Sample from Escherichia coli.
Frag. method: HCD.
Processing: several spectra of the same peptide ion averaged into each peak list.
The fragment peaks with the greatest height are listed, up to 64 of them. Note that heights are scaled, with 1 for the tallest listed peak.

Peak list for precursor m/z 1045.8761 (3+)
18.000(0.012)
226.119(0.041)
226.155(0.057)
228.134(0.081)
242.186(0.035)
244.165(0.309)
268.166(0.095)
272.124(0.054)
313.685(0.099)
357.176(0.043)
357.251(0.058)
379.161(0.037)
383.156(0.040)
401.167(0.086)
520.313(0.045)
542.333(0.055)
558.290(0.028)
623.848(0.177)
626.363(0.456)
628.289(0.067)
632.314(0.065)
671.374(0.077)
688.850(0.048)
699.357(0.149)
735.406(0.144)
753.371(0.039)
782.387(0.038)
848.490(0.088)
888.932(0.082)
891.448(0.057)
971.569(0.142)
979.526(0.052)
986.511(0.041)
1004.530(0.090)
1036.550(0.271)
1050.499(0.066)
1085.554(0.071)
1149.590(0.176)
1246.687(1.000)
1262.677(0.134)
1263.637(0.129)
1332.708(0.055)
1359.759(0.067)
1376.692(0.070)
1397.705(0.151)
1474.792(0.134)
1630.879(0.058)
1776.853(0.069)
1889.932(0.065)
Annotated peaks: {"226.16": "y2-H2O+", "228.13": "internal-NL", "242.19": "b2+", "244.17": "y2+", "268.17": "internal-PLG", "272.12": "internal-GVD", "357.18": "internal-NLE", "357.25": "y3+", "379.16": "internal-SQY", "401.17": "internal-EGVD", "520.31": "y4+", "542.33": "b5+", "623.85": "y11++", "632.31": "b11++", "671.37": "b6+", "688.85": "b12++", "735.41": "y6+", "753.37": "b13++", "848.49": "y7+", "888.93": "b16++", "979.53": "y8+", "986.51": "b9-CH4SO+", "1036.55": "y9+", "1050.50": "b9+", "1085.55": "b10-CH4SO+", "1246.69": "y11+", "1359.76": "y12+", "1376.69": "b12+", "1474.79": "y13+", "1630.88": "y15+", "1776.85": "b16+", "1889.93": "b17+"}
Top hit: IKNSVETMM[+15.9949]VNLEGVDIPLGMISQYLPK (50%) or IKNSVETM[+15.9949]MVNLEGVDIPLGMISQYLPK (50%)
The doubt is over which residue is modified.
Protein: D-tagatose-1,6-bisphosphate aldolase subunit GatZ (gatZ, P0C8J8)
Protein positions: 358-385
Organism: Escherichia coli